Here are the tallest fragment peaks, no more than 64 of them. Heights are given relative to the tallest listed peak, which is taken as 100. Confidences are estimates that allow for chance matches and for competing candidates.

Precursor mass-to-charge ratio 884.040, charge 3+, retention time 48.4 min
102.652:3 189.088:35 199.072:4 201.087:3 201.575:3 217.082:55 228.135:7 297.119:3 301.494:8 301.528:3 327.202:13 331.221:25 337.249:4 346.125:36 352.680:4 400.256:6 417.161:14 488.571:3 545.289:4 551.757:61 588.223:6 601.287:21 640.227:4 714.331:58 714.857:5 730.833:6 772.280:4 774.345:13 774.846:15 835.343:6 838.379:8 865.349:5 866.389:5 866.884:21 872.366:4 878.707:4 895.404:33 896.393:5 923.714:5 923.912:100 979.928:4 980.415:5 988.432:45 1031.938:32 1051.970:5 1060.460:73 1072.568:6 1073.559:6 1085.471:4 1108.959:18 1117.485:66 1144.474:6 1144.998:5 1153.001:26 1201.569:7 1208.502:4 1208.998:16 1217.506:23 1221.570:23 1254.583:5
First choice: SEEANGSEGGGGASSGDVPC[Carbamidomethyl]AAGEADRR [confident, 99%]
Calculated mass: 2649.0957 Da
Intensity explained: 78%
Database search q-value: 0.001
Ions assigned: 923.912 y20++, 1060.460 y23++, 1117.485 y24++, 551.757 y10++, 217.082 b2, 988.432 y21++, 346.125 b3, 189.088 a2, 895.404 y19++, 1031.938 y22++, 1153.001 y25++, 331.221 y2, 1217.506 y26++, 866.884 y18++, 601.287 y11++, 1108.959 y24-NH3++, 1208.998 y26-NH3++, 774.846 y15++ 13C, 417.161 b4, 774.345 y15++, 838.379 y17++, 1201.569 y11, 730.833 y14++, 588.223 b6, 1144.474 y25-NH3++, 1208.502 y26-H2O++, 979.928 y21-NH3++, 1085.471 y10-NH3, 199.072 b2-H2O, 201.087 int. EA

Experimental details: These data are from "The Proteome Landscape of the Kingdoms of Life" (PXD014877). Experimental condition: organism: Gallus gallus; fraction: high-pH fraction 7. Protein digestion was performed with trypsin. The peptide ions were fragmented by HCD; the mass spectrometer was Q Exactive.